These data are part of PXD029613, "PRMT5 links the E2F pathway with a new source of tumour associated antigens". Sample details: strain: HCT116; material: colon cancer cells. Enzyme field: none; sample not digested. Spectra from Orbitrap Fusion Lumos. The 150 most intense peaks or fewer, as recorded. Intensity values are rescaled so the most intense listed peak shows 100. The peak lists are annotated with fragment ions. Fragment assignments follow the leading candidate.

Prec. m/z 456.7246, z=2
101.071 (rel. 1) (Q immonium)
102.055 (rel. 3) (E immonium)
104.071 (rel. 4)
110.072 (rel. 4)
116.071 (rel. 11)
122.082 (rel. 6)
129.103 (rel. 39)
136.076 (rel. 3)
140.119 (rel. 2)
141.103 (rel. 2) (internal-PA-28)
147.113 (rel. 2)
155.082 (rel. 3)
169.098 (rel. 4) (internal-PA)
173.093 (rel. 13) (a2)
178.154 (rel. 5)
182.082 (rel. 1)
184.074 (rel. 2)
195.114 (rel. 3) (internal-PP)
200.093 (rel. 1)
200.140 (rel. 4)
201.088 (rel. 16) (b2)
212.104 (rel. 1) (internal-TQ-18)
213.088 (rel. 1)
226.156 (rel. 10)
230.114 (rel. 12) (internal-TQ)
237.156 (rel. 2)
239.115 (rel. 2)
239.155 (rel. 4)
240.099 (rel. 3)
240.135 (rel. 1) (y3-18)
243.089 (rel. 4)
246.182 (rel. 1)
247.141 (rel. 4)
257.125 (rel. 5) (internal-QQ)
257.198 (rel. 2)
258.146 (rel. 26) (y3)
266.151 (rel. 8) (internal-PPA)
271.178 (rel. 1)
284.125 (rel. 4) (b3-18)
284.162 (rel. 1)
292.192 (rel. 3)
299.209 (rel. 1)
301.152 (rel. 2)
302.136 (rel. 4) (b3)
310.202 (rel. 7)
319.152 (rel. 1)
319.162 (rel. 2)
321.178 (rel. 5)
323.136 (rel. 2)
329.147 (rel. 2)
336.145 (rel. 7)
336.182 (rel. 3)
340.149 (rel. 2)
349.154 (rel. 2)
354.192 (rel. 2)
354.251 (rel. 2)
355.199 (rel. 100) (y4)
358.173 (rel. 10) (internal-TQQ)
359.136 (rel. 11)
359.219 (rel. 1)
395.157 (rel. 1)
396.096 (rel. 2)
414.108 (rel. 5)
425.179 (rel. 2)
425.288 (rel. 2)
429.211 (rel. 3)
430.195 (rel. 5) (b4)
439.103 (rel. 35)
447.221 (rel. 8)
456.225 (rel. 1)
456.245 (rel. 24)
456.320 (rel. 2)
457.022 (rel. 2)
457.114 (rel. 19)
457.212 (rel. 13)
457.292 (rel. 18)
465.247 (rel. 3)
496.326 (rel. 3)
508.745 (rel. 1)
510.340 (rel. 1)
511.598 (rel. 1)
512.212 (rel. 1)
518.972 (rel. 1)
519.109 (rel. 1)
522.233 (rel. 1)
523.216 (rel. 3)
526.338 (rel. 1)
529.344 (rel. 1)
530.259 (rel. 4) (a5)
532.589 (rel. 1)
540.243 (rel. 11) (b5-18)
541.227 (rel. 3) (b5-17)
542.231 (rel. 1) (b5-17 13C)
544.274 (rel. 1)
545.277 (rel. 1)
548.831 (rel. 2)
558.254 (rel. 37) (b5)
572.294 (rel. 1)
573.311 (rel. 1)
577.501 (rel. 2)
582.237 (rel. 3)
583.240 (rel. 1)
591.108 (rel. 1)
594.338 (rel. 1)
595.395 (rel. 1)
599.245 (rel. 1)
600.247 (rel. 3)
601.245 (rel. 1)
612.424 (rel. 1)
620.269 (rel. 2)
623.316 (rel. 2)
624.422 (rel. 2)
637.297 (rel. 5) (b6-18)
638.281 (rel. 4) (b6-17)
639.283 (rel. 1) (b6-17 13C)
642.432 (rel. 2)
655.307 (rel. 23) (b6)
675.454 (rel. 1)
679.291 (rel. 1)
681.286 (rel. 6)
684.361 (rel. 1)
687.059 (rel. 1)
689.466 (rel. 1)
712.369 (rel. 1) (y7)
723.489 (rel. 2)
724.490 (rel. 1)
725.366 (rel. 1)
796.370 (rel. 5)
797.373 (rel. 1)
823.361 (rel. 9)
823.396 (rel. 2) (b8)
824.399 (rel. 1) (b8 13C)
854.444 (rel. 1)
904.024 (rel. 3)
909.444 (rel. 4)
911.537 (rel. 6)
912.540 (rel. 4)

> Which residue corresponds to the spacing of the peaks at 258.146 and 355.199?
Difference 97.053, in line with proline (P) (residue mass 97.053).

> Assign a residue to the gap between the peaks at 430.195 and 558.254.
Observed 128.059, residue mass 128.059, matched to glutamine (Q).

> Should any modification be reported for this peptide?
The answer is no.

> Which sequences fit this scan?
- AETQQPPAA - 99%

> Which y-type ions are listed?
y3, y4 and y7.

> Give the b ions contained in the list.
b2, b3, b4, b5, b6 and b8.